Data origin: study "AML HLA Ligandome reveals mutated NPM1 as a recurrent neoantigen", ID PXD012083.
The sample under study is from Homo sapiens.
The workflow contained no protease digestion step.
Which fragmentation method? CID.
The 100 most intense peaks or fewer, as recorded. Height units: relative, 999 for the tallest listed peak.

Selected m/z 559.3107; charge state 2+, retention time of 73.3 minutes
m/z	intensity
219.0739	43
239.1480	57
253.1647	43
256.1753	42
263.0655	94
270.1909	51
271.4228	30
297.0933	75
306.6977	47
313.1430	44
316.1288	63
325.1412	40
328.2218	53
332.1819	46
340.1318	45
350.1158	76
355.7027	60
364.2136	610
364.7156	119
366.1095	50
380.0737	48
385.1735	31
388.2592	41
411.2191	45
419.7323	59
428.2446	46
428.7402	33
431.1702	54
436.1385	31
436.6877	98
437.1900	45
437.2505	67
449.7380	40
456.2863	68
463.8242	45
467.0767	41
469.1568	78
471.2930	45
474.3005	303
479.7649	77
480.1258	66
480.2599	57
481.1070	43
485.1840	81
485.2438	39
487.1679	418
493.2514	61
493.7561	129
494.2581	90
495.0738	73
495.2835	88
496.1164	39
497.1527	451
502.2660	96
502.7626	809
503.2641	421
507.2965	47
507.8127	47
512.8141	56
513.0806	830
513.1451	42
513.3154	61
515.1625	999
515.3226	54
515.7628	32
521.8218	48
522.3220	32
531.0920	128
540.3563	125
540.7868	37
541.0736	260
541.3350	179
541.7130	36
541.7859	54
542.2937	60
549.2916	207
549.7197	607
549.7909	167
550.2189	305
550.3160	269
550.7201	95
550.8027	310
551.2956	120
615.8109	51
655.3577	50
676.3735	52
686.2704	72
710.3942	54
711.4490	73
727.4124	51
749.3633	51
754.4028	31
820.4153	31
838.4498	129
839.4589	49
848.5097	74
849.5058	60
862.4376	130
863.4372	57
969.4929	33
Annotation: 749.3633 = y6; 862.4376 = y7 +L; 256.1753 = b2 +VR; 456.2863 = b4 +LS; 306.6977 = b5++ +R; 727.4124 = b6 +D; 364.2136 = b6++; 428.2446 = b7++ +Q; 493.7561 = b8++ +M; 239.1480 = b2-NH3; 710.3942 = b6-NH3; 355.7027 = b6-NH3++; 838.4498 = b7-NH3; 419.7323 = b7-NH3++; 969.4929 = b8-NH3; 485.2438 = b8-NH3++; 550.3160 = precursor-H2O++; 550.8027 = precursor-NH3++; 364.7156 = b6++ 13C; 494.2581 = b8++ 13C; 839.4589 = b7-NH3 13C; 863.4372 = y7 13C
Possible sequences:
- VRLSRDQML - 99%
PTMs: none
Elemental formula: C46H84N16O14S
Theoretical neutral mass: 1116.6074 Da
Precursor error: -0.5 ppm
Matched intensity: 20%
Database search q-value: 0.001
Source protein: Serine/threonine-protein phosphatase 6 regulatory subunit 3 (PPP6R3, Q5H9R7)
Position in protein: 219-227
Species: Homo sapiens
Precursor neutral mass: 1116.607 Da
Residues whose order the peaks leave open: V1-R2